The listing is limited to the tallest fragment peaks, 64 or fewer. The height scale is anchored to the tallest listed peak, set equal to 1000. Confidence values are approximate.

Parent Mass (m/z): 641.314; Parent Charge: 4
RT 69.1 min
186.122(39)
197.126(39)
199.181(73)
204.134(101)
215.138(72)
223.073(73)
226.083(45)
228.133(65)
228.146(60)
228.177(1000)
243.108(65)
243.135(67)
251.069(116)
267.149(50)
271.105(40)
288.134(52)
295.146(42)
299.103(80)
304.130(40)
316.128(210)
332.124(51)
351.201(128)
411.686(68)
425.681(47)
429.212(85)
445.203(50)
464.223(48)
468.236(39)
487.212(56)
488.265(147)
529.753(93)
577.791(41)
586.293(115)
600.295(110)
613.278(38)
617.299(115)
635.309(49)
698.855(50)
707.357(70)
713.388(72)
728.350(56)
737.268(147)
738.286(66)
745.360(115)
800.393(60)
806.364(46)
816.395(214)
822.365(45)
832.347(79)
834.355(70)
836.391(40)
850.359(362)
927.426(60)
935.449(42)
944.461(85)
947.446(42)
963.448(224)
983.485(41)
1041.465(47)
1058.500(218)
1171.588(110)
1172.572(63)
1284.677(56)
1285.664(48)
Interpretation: SM[Dioxidation]GGKEDLIWELLNQAQEHFGK
Confidence: very likely, 85%
Explained intensity: 60%
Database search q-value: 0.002
Source protein: Serotransferrin (TF, P02787)
Neutral mass: 2561.227 Da
Residues whose order the peaks leave open: S1-M2, G3-D7, G21-K22
Ions assigned: 186.122 = y2-H2O; 204.134 = y2; 215.138 = int. EL-CO; 223.073 = a2; 228.133 = int. LN; 243.108 = int. NQ; 243.135 = int. EL; 251.069 = b2; 288.134 = int. WE-CO; 316.128 = int. WE; 351.201 = y3; 425.681 = b8(2+); 429.212 = int. IWE; 464.223 = y8-NH3(2+); 488.265 = y4; 529.753 = y9(2+); 577.791 = y10-NH3(2+); 586.293 = y10(2+); 617.299 = y5; 698.855 = y12-NH3(2+); 707.357 = y12(2+); 737.268 = b7; 745.360 = y6; 800.393 = y13(2+); 816.395 = y7; 822.365 = a8; 832.347 = b8-H2O; 850.359 = b8; 927.426 = y8-NH3; 935.449 = a9; 944.461 = y8; 963.448 = b9; 1041.465 = y9-NH3; 1058.500 = y9; 1171.588 = y10; 1284.677 = y11

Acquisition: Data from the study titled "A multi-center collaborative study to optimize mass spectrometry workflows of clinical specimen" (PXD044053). Derived from Homo sapiens. Proteins were cut into peptides with trypsin. For these spectra the fragmentation method was HCD.